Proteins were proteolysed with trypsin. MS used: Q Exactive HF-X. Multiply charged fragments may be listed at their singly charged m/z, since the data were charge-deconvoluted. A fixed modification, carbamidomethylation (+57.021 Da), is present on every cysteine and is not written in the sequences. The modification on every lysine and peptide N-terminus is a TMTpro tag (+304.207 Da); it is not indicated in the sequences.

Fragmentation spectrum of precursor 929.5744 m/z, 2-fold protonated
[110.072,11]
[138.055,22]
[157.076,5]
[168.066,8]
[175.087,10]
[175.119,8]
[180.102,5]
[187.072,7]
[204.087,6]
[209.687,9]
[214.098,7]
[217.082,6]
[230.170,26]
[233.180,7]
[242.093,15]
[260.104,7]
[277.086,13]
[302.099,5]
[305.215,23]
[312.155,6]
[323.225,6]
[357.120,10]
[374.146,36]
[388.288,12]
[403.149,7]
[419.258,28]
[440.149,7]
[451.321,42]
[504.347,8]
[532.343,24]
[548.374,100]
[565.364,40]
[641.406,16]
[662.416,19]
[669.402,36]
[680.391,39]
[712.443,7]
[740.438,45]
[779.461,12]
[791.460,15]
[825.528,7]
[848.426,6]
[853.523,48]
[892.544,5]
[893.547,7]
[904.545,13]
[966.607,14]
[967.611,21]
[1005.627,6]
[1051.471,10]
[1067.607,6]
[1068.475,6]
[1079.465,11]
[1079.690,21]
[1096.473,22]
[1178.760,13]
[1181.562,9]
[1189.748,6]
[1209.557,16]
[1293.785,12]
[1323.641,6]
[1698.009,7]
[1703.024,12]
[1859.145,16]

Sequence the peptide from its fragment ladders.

Converting the precursor at m/z 929.5744 (2+) to neutral mass gives 1857.134 Da.

y series, reading in from the C-terminus, initial value water plus a proton (19.018):
y1 451.321: +432.303 = K(+304.21)
y2 565.364: +114.043 = N
y3 680.391: +115.027 = maybe D
y4 779.461: +99.070 = V
y5 892.544: +113.083 = L/I
y6 1005.627: +113.083 = L/I
y8 1189.748: +184.121 = a mass that would fit A + L/I
From the final y ion to the whole peptide (MH+): 668.39 = a gap (residues unknown)

b series | from N-terminus | start H+ (1.007):
b1 419.258: +418.251 = N with the terminal +304.21
b2 532.343: +113.085 = L/I
b3 669.402: +137.059 = H
b4 740.438: +71.036 = A
b5 853.523: +113.085 = L/I
b6 966.607: +113.084 = L/I
b7 1079.690: +113.083 = L/I
b8 1178.760: +99.070 = V
b9 1293.785: +115.025 = maybe D
Beyond the last b ion, up to the whole peptide (MH+, less water): 546.35 = a mass that would fit K(+304.21) + N

What the steps support is NLHALLLV<115.025>NK; they leave the rest open. Any L could be I.

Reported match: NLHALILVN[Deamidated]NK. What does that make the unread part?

- N[Deamidated]: calculated 115.027, observed 115.025
Total: 1857.133 Da calculated, 1857.134 Da from the precursor.

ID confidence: 0.99
Peak assignments: y1 = 451.321, y2 = 565.364, y3 = 680.391, y4 = 779.461, y5 = 892.544, y6 = 1005.627, y8 = 1189.748, b1 = 419.258, b2 = 532.343, b3 = 669.402, b4 = 740.438, b5 = 853.523, b6 = 966.607, b7 = 1079.690, b8 = 1178.760, b9 = 1293.785, a2 = 504.347, a3 = 641.406, a4 = 712.443, a5 = 825.528, imm(H) = 110.072, whole tag = 305.215